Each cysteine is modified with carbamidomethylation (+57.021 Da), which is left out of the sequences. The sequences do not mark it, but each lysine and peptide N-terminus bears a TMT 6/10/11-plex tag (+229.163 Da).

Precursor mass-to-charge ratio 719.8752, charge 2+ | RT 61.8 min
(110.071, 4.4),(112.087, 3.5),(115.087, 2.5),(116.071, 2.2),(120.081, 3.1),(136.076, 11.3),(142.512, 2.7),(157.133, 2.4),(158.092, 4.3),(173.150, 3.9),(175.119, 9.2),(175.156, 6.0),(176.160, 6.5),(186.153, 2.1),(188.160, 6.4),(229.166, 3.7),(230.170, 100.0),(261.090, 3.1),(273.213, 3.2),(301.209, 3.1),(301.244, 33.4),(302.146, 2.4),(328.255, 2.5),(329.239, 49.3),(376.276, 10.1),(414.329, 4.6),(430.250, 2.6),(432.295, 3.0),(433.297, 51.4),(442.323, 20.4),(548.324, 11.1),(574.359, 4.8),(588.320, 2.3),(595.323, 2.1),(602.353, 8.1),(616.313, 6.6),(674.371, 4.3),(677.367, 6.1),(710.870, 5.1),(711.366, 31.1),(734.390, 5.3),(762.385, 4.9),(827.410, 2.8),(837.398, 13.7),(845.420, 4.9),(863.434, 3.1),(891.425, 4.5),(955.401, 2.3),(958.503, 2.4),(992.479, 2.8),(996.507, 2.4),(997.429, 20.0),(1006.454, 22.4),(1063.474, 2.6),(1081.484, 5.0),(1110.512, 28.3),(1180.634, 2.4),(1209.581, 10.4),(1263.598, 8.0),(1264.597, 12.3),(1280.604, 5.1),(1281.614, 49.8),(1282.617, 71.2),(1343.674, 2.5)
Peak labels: 230.170 intact tag, 433.297 y2, 329.239 b1, 301.244 a1, 711.366 p-NH3++, 1110.512 y7, 1006.454 b6, 442.323 b2, 997.429 y6, 837.398 y5, 548.324 y3, 376.276 y1, 602.353 b3, 677.367 y4, 734.390 a4, 710.870 p-H2O++, 762.385 b4, 574.359 a3, 414.329 a2, 891.425 b5, 863.434 a5, 1063.474 b7
Proposed peptides:
#1 VLCCEN[+0.9840]GK - 99%
Formula: C54[13C]8H105N13[15N]2O19S2 | Calculated monoisotopic mass: 1437.7362 Da | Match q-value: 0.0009 | Species: Synechococcus elongatus | Measured neutral mass: 1437.736 Da | Residues the ladder does not order: none

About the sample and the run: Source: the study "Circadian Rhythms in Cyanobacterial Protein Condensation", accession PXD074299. Organism of origin: Synechococcus elongatus PCC 7942 = FACHB-805. The study asks how the circadian clock controls glycogen metabolism in the cyanobacterium Synechococcus elongatus PCC 7942, focusing on rhythmic condensation of glycogen synthase GlgA. Cells collected at dawn and dusk were separated into insoluble pellet and soluble supernatant fractions, and their proteomes were compared by TMT-labelled quantitative proteomics. Experimental condition: strain: PCC 7942; time: dawn; extract: insoluble pellet fraction. Proteins were proteolysed with trypsin. The instrument in this experiment was Orbitrap Fusion Lumos; ions were fragmented by HCD.